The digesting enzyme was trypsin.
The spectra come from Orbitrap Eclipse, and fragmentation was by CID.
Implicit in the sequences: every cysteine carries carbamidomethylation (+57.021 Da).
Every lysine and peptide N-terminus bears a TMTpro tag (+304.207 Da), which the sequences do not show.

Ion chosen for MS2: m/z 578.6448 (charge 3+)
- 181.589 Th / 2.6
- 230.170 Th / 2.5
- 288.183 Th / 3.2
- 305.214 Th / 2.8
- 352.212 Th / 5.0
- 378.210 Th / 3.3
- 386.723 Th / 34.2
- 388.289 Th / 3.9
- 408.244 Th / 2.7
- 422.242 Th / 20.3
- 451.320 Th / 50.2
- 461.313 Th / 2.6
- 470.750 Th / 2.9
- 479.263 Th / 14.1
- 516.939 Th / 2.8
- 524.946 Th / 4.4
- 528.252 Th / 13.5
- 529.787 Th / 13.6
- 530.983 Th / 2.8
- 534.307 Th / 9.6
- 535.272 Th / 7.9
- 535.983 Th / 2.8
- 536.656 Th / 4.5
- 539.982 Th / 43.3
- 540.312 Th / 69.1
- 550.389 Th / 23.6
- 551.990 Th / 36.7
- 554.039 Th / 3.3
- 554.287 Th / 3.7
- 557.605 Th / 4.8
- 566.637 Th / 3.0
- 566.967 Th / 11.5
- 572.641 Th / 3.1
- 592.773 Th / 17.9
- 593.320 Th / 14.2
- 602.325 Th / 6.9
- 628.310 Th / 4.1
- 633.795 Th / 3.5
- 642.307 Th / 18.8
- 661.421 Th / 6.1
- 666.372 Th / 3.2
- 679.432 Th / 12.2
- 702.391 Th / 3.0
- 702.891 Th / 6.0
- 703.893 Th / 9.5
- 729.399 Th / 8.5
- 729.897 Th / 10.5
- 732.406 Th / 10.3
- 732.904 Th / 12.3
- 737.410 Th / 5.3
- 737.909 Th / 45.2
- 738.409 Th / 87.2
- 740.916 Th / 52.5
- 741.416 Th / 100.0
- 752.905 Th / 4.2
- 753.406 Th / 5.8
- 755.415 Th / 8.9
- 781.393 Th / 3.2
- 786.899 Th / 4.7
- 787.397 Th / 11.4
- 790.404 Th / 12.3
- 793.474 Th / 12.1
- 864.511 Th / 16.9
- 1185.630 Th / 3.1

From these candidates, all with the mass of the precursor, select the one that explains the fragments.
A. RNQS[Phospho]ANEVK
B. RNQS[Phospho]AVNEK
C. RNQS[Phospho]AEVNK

RNQS[Phospho]ANEVK, candidate A. Ion types: b and y; matched: 11 for A, 7 for B and 7 for C.

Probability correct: 99%
Peak assignments:
| m/z | ion |
|---|---|
| 451.32 | y1 |
| 386.72 | b4-H3PO4 2+ |
| 550.39 | y2 |
| 422.24 | b5-H3PO4 2+ |
| 642.31 | b8 2+ |
| 592.77 | b7 2+ |
| 864.51 | y5 |
| 593.32 | b8-H3PO4 2+ |
| 479.26 | b6-H3PO4 2+ |
| 528.25 | b6 2+ |
| 679.43 | y3 |
| 793.47 | y4 |
| 661.42 | y3-H2O |
| 352.21 | b3 2+ |
| 628.31 | y8-H2O 2+ |
| 633.80 | b8-NH3 2+ |
| 288.18 | b2 2+ |
| 1185.63 | b8-H3PO4 |
| 572.64 | precursor-H2O 3+ |
| 305.21 | whole tag |
| 461.31 | b1 |